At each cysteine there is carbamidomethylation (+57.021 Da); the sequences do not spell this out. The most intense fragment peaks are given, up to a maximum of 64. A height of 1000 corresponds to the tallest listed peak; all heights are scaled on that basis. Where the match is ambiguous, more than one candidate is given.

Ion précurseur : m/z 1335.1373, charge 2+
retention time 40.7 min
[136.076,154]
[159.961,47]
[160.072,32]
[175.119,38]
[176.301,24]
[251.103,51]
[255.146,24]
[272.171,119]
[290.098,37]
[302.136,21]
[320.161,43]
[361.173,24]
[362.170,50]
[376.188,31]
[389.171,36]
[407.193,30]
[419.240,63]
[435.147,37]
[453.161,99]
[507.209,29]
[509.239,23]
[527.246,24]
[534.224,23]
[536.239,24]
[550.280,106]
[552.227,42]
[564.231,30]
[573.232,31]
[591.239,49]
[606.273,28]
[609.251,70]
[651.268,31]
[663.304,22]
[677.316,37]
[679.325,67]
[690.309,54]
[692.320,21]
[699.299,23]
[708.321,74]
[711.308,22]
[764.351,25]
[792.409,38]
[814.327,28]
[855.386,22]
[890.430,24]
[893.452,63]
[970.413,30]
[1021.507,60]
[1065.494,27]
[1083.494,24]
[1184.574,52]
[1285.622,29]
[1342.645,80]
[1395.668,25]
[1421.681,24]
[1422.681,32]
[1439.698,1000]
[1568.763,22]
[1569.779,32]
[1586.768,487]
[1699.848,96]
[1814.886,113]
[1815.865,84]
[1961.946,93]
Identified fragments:
136.08,imm(Y)
175.12,y1
251.10,int. YS
255.15,y2-NH3
272.17,y2
290.10,int. SSD
302.14,int. SDV
320.16,b3
362.17,int. DVF
376.19,int. FDI
407.19,b4
419.24,y3
453.16,int. YSSD
550.28,y4
591.24,b6-H2O
609.25,b6
679.33,y5
690.31,b7-H2O
708.32,b7
792.41,y6
855.39,b8
893.45,y7
970.41,b9
1021.51,y8
1065.49,b10-H2O
1083.49,b10
1184.57,y9
1285.62,y10
1342.65,y11
1421.68,y12-H2O
1422.68,y12-NH3
1439.70,y12
1568.76,y13-H2O
1569.78,y13-H2O+i
1586.77,y13
1699.85,y14
1814.89,y15
1961.95,y16
First choice: GVYSSDVFDIFPGTYQTLEMFPR
Est. probability: 0.99
Next best: none
PTMs: none
Matched intensity: 81%
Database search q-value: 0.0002
Protein match: Ceruloplasmin (CP, P00450)
Position in protein: 1009-1031
Organism: Homo sapiens

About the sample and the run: Taxon: Homo sapiens. The proteins underwent trypsin digestion. Setup: Q Exactive HF, HCD.